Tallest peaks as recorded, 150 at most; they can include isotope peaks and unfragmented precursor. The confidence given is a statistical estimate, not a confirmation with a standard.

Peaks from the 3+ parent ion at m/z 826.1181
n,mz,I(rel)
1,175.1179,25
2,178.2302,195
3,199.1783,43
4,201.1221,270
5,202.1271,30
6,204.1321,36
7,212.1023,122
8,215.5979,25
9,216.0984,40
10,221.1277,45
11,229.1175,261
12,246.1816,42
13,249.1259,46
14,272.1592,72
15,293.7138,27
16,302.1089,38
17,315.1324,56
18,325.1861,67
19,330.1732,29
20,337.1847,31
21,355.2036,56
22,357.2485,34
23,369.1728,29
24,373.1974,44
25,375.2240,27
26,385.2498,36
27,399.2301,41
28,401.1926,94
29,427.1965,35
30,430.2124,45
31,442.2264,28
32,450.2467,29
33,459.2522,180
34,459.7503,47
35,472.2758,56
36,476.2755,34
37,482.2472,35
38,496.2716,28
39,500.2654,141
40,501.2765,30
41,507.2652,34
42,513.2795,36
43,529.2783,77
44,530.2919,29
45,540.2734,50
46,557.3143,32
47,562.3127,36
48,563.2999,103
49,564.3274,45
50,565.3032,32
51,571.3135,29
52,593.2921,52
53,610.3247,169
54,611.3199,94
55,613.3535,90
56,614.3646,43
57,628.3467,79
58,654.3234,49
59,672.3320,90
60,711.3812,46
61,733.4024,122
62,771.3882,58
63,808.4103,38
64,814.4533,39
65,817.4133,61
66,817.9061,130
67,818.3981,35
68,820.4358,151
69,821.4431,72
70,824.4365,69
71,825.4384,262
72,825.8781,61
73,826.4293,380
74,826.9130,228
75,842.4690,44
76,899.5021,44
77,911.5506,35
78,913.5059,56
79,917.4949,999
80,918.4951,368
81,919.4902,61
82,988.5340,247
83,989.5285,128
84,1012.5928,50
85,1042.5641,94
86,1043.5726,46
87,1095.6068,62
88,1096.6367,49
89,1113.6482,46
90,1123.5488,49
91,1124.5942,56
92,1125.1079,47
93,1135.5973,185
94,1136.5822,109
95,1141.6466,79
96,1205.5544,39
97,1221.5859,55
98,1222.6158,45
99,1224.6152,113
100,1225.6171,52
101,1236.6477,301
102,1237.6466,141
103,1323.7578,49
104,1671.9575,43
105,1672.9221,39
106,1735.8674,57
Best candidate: VETGLIKPGM(ox)VVTFAPSGLSTEVK (confidence 98%)
Modifications: oxidation on M10; Explained intensity: 53%; Bonds covered: 16 of 23; Order taken from the database: V1-E2, T3-L5, P8-M10, G18-L19, V23-K24
Labelled peaks:
201.1221 a2
202.1271 a2 M+1
229.1175 b2
246.1816 y2
272.1592 internal TGL
369.1728 b4-H2O
375.2240 y3
430.2124 internal KPGM(ox)
442.2264 internal PSGLS
450.2467 y9-H2O^2
459.2522 y9^2
459.7503 y9^2 M+1
472.2758 a5
476.2755 y4
500.2654 b5
513.2795 b10-NH3^2
562.3127 b11-H2O^2
563.2999 y5
571.3135 b11^2
610.3247 y12-NH3^2
613.3535 b6
733.4024 y7
820.4358 y8
821.4431 y8 M+1
917.4949 y9
918.4951 y9 M+1
919.4902 y9 M+2
988.5340 y10
989.5285 y10 M+1
1042.5641 b10
1043.5726 b10 M+1
1124.5942 y22^2
1135.5973 y11
1141.6466 b11
1236.6477 y12
1237.6466 y12 M+1
1323.7578 b13-H2O
1735.8674 y17

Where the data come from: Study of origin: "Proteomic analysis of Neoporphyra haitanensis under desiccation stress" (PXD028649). Sample organism: Pyropia haitanensis. Sample conditions: material: thalli; treatment: hydrated (control). Digested with trypsin. MS instrument: Orbitrap Fusion Lumos | fragmentation: HCD.